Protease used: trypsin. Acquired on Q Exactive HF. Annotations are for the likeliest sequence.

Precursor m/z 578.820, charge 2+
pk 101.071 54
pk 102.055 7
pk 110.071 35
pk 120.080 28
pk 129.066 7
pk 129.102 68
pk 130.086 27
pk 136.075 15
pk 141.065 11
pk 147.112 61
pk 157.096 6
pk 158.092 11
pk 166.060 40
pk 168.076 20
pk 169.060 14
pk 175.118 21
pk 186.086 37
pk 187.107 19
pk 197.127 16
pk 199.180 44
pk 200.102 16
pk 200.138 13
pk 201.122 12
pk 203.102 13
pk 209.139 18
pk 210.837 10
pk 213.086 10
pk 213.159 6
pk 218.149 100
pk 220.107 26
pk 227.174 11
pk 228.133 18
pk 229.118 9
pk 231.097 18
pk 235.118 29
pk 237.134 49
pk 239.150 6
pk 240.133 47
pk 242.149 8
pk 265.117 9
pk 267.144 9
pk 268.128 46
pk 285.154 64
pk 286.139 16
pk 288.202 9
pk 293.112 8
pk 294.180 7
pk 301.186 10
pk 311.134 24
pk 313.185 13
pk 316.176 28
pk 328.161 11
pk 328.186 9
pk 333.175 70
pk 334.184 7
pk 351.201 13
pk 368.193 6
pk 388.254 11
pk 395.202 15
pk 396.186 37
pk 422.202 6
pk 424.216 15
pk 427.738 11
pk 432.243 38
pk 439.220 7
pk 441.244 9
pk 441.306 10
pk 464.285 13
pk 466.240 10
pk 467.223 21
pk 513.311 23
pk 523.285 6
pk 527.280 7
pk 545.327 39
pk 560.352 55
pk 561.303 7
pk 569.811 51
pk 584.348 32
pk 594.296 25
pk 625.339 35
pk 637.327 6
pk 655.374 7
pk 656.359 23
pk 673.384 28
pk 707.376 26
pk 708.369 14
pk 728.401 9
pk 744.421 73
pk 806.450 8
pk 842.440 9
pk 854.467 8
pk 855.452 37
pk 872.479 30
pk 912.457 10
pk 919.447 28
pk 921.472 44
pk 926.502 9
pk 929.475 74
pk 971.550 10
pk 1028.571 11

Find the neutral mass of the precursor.
From (m/z − 1.00728) × 2 we get 1155.625 Da.

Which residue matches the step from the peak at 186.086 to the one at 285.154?
The difference is 99.068, which corresponds to valine (V), residue mass 99.068.

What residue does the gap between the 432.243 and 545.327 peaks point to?
With a residue mass of 113.084, leucine or isoleucine (L/I) matches the gap of 113.084.

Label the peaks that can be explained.
147.112 = y1 +K; 218.149 = y2 +A; 333.175 = y3 +D; 432.243 = y4 +V; 545.327 = y5 +L; 673.384 = y6 +Q; 744.421 = y7 +A; 872.479 = y8 +Q; 971.550 = y9 +V; 1028.571 = y10 +G; 186.086 = b2 +QG; 285.154 = b3 +V; 129.102 = y1-H2O; 130.086 = y1-NH3; 200.138 = y2-H2O; 201.122 = y2-NH3; 655.374 = y6-H2O; 656.359 = y6-NH3; 854.467 = y8-H2O; 855.452 = y8-NH3; 427.738 = y8-H2O(2+); 168.076 = b2-H2O; 169.060 = b2-NH3; 267.144 = b3-H2O; 268.128 = b3-NH3; 395.202 = b4-H2O; 396.186 = b4-NH3; 466.240 = b5-H2O; 467.223 = b5-NH3; 594.296 = b6-H2O; 707.376 = b7-H2O; 708.369 = b7-NH3; 806.450 = b8-H2O; 921.472 = b9-H2O; 101.071 = a1; 158.092 = a2; 569.811 = precursor-H2O(2+); 157.096 = internal GV; 200.102 = internal QA; 213.159 = internal LV; 228.133 = internal VQ; 242.149 = internal QL; 286.139 = internal VDA; 313.185 = internal AQL; 328.161 = internal QAQ; 328.186 = internal LVD; 441.244 = internal QAQL

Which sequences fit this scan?
QGVQAQLVDAK
Confidence: secure, 99%
Also possible: none